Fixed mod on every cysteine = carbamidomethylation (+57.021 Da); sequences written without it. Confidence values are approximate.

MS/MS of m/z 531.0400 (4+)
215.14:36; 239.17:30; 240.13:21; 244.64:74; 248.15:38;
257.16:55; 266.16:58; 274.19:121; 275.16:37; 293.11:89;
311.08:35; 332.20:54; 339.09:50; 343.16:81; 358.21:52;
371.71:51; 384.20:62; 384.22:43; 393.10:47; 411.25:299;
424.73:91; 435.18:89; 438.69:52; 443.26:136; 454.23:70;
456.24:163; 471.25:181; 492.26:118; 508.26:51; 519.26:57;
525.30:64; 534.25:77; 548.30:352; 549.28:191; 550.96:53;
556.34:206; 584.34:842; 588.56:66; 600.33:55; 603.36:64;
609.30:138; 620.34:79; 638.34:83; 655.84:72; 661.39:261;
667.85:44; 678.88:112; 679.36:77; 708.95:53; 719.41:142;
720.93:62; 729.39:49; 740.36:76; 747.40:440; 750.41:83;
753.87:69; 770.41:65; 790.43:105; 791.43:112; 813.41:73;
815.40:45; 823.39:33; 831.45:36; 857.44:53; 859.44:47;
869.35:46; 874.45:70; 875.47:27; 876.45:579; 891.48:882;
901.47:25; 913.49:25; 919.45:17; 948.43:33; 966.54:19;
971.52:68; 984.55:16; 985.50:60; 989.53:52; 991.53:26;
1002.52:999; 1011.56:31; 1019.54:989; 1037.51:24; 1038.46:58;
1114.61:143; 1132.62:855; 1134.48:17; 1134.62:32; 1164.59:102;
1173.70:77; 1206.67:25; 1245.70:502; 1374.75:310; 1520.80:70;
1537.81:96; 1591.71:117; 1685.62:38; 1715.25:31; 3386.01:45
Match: KQDVIYELIQTELHHVR (0.99)
Mods: none
Formula: C95H153N27O28
Calculated mass: 2120.1378 Da
Mass error: -3.3 ppm
Species: Mus musculus
Measured neutral mass: 2120.131 Da
Residues whose order the peaks leave open: K1-Q2, D3-V4, V16-R17
Peak annotations: b2-NH3 240.13, b2 257.16, y2 274.19, YE internal 293.11, QDV internal 343.16, y3 411.25, a4 443.26, b4-NH3 454.23, b4 471.25, y4 548.30, a5 556.34, b5 584.34, y5 661.39, y11-NH3²⁺ 679.36, a6 719.41, b6-H2O 729.39, b6 747.40, y6 790.43, y7-NH3 874.45, b7 876.45, y7 891.48, b8-H2O 971.52, b8 989.53, y8-NH3 1002.52, y8 1019.54, y9-H2O 1114.61, y9 1132.62, y10 1245.70, y11 1374.75, y12 1537.81

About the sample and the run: Sampled organism(s): Mus musculus. The digest was prepared with trypsin. Source instrument: timsTOF Pro. Peaks come from MaxQuant's processed lists, in which most multiply charged fragments are given as 1+.